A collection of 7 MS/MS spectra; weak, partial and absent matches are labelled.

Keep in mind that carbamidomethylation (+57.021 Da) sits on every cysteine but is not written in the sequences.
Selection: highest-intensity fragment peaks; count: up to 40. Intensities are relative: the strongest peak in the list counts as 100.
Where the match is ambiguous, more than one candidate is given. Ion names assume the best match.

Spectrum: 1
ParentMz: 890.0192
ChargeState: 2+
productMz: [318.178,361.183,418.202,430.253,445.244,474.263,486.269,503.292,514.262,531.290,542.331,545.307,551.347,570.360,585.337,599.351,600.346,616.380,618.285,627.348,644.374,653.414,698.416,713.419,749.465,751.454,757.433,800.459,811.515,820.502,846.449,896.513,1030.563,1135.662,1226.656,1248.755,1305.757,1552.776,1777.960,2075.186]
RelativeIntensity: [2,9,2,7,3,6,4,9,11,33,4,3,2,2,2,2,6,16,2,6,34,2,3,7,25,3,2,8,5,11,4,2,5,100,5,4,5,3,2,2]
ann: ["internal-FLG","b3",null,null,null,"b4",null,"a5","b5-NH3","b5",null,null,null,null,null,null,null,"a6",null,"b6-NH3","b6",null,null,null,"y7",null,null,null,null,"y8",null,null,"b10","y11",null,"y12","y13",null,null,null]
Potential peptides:
  NVFLGIPFAAPPLGPLR (90%)

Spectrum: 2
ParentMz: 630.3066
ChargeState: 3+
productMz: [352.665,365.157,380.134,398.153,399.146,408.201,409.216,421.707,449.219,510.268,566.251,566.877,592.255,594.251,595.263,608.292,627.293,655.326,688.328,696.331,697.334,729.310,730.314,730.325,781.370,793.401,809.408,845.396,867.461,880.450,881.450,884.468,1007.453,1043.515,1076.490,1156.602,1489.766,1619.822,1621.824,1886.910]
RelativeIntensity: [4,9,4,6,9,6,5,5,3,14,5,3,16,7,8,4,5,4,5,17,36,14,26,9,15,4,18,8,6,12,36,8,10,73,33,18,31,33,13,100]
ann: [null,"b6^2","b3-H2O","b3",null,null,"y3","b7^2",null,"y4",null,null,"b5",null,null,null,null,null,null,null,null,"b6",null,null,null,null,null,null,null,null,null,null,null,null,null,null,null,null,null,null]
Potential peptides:
  HEMPPHIHAITDTAYR (40%)
  anything else (60%)

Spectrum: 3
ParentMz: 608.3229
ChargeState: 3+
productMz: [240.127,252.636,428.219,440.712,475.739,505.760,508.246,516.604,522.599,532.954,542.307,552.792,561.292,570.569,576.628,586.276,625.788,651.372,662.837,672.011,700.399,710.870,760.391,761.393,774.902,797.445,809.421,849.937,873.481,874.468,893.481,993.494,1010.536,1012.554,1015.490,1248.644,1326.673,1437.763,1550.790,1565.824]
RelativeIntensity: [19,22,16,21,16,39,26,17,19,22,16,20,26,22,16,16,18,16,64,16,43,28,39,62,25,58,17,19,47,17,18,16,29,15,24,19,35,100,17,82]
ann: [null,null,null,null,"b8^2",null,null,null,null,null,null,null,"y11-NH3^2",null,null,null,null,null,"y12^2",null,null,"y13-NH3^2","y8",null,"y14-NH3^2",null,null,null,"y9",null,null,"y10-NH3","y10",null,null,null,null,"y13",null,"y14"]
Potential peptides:
  ASVQLWQHLGTLST(-18.01)GSR (10%)
  ASVQLWQHLGT(-18.01)LSTGSR (10%)
  ASVQLWQHLGTLSTGS(-18.01)R (10%)
  ASVQLWQHLGTLS(-18.01)TGSR (10%)
  anything else (60%)
The fragments leave the site open.

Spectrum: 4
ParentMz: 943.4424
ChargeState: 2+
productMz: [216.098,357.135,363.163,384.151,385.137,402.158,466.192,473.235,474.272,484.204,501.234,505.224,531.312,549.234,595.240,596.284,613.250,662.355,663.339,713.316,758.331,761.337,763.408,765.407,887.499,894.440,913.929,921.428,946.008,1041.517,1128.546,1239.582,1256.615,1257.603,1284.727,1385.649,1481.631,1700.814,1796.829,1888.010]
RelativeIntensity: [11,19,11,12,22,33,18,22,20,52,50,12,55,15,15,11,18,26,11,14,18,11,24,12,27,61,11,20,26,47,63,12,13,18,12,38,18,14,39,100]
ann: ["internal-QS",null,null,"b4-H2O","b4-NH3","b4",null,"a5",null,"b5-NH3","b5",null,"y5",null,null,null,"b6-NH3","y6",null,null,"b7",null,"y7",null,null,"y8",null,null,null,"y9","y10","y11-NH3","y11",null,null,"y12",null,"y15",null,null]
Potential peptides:
  NATN(+0.98)VEQSFMTMAAEIK (50%)
  N(+0.98)ATNVEQSFMTMAAEIK (40%)
The fragments leave the site open.

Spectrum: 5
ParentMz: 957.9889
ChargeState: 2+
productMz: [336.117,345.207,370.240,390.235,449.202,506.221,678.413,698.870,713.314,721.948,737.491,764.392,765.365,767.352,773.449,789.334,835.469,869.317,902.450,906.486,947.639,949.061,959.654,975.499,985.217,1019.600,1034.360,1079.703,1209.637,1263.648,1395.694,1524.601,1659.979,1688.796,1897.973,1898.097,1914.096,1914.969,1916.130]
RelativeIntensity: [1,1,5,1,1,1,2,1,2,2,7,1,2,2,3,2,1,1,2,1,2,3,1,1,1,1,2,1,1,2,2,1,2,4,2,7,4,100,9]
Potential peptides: no peptide assigned

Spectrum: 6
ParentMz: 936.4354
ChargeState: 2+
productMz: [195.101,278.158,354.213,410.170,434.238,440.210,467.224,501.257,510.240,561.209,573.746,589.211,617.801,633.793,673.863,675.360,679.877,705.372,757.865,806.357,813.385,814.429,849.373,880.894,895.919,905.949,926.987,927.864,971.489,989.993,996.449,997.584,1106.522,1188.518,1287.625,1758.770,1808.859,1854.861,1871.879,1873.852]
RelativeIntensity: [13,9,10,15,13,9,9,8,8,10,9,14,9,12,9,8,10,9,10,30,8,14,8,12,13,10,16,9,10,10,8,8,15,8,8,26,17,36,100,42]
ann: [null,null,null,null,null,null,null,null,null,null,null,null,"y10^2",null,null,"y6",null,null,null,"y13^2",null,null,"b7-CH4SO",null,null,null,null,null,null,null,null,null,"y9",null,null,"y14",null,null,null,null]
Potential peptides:
  IFFDDQM(+15.99)FHIESAQK (70%)
  anything else (30%)

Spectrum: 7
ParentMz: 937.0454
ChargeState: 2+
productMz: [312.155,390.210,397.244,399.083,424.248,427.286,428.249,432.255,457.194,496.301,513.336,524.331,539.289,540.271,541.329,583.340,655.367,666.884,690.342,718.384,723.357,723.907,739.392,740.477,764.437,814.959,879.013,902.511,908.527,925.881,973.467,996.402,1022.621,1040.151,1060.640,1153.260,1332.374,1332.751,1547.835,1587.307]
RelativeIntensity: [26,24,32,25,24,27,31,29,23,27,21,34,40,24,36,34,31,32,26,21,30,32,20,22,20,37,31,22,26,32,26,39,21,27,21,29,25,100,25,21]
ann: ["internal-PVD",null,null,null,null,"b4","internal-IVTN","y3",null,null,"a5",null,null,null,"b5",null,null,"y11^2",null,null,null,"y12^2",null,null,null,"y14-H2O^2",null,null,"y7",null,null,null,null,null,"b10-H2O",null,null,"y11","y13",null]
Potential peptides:
  IIVTNPVDILTYVVWK (75%)
  anything else (25%)

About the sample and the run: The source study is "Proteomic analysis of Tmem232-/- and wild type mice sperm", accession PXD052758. Sample: Mus musculus. Proteolytic enzyme: trypsin. Which instrument? timsTOF Pro. Fragments with a clear isotope pattern were recalculated as singly charged ions.